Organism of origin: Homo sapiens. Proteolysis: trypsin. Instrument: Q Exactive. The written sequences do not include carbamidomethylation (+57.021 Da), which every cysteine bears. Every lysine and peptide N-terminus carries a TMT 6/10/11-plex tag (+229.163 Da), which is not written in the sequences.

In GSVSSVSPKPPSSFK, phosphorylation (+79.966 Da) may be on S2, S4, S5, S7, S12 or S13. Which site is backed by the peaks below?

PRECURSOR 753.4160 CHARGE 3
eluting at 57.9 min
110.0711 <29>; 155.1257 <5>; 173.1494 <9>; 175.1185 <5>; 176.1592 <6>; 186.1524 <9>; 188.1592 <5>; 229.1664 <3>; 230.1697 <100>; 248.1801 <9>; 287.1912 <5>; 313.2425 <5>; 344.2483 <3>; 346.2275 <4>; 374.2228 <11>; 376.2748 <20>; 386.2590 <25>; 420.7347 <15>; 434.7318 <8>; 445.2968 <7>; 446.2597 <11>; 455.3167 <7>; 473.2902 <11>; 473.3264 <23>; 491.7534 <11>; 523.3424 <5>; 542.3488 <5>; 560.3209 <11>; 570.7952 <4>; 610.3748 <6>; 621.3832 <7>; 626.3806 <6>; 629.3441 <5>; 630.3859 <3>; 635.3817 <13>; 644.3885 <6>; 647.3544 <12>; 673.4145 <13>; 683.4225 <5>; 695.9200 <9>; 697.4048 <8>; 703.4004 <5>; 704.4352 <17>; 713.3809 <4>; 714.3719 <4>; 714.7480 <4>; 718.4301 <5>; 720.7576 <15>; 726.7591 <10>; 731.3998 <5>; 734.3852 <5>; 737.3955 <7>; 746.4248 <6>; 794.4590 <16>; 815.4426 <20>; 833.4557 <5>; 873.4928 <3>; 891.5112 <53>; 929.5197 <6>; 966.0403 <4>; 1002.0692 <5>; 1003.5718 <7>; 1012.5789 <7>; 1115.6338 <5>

There is a fit between b5 at 647.3544 and b6 at 746.4248 and S7, and none between b5 at 647.3544 and b6 at 746.4248 and S5. The site that agrees with b4 at 560.3209, b5 at 647.3544 and b6 at 746.4248 is S7 and not S4. Judged by b2 at 374.2228, b4 at 560.3209 and b5 at 647.3544, the fit is to S7 and not to S2. The site is S7, and the peptide is written GSVSSVS[+79.9663]PKPPSSFK.

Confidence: 99%
Assigned peaks:
230.1697: tag ion
287.1912: b1
346.2275: a2
374.2228: b2
376.2748: y1
445.2968: a3
446.2597: y6²⁺
473.2902: b3
523.3424: y2
560.3209: b4
610.3748: y3
629.3441: b5-H2O
635.3817: b9-H3PO4²⁺
647.3544: b5
673.4145: y8²⁺
697.4048: y4
718.4301: a6
720.7576: precursor-H3PO4³⁺
746.4248: b6
794.4590: y5
815.4426: b7-H3PO4
873.4928: y6-H2O
891.5112: y6